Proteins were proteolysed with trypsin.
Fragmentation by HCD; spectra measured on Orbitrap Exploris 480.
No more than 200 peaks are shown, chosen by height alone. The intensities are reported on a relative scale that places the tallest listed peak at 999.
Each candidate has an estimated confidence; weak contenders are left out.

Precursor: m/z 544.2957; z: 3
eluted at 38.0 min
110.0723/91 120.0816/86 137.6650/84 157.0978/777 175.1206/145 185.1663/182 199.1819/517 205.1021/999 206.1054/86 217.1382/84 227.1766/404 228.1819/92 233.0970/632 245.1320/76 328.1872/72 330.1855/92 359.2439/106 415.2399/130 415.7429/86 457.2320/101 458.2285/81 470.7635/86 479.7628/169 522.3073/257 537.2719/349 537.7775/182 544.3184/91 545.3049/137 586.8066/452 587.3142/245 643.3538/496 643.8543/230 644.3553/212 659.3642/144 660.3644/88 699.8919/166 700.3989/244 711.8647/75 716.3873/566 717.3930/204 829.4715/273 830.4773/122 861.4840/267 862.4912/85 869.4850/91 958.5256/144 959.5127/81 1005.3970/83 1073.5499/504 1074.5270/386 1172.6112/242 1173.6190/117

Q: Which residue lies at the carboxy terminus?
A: Arginine, written R.

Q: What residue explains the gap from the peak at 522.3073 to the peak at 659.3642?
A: The peaks are 137.0569 apart, matching histidine (H) with residue mass 137.0589.

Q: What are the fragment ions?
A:
175.1206 → y1 +R
359.2439 → y3 +AL
522.3073 → y4 +Y
659.3642 → y5 +H
330.1855 → y5++
716.3873 → y6 +G
829.4715 → y7 +L
415.2399 → y7++
958.5256 → y8 +E
479.7628 → y8++
1073.5499 → y9 +D
537.2719 → y9++
1172.6112 → y10 +V
586.8066 → y10++
643.3538 → y11++ +L
699.8919 → y12++ +I
233.0970 → b2 +TM
470.7635 → y8-H2O++
205.1021 → a2
199.1819 → int(IL-CO)
217.1382 → int(MI-CO)
227.1766 → int(IL)
245.1320 → int(MI)
328.1872 → int(LVD)
457.2320 → int(LVDE)
110.0723 → imm(H)
206.1054 → a2 isotope
228.1819 → int(IL) isotope
415.7429 → y7++ isotope
537.7775 → y9++ isotope
643.8543 → y11++ isotope
644.3553 → y11++ 2nd isotope
660.3644 → y5 isotope
700.3989 → y12++ isotope
717.3930 → y6 isotope
830.4773 → y7 isotope
1173.6190 → y10 isotope

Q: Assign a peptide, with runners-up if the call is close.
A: TMILVDELGHYALR
Confidence: 99%

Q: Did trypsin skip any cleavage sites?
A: No, none.